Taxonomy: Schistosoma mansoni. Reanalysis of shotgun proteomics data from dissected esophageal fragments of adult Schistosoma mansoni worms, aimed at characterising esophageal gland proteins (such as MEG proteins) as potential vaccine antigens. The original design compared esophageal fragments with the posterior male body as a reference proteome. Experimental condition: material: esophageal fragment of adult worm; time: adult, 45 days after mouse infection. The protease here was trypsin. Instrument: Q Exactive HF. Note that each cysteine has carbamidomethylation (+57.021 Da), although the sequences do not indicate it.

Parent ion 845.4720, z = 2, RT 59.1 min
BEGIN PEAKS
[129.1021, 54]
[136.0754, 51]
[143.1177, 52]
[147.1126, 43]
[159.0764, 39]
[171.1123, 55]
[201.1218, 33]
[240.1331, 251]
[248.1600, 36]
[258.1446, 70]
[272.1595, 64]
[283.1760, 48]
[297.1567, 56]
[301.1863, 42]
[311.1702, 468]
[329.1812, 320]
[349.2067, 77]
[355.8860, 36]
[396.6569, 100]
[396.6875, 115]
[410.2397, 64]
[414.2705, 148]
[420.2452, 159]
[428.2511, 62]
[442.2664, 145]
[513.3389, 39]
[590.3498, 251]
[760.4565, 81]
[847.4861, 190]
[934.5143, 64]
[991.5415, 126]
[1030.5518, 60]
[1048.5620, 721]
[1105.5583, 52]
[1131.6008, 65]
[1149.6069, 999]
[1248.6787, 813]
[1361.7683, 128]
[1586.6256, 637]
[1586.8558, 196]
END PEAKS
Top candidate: GLSAIVTGGSSGLGLATTK
How sure: 99%
Mods: none | Elemental formula: C72H128N20O26 | Bond coverage: 15 of 18 | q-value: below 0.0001 | Observed mass: 1688.929 Da | Order not fixed by the main ion series: G1-L2, G12-L13, G14-L15
What each peak is:
129.10: y1-18
143.12: a2
147.11: y1
159.08: internal SA
171.11: b2
201.12: internal LS
240.13: b3-18
248.16: y2
258.14: b3
272.16: internal LSA
301.19: a4
311.17: b4-18
329.18: b4
349.21: y3
414.27: a5
420.25: y4
442.27: b5
590.35: y6
760.46: y8
847.49: y9
934.51: y10
991.54: y11
1030.55: y12-18
1048.56: y12
1131.60: y13-18
1149.61: y13
1248.68: y14
1361.77: y15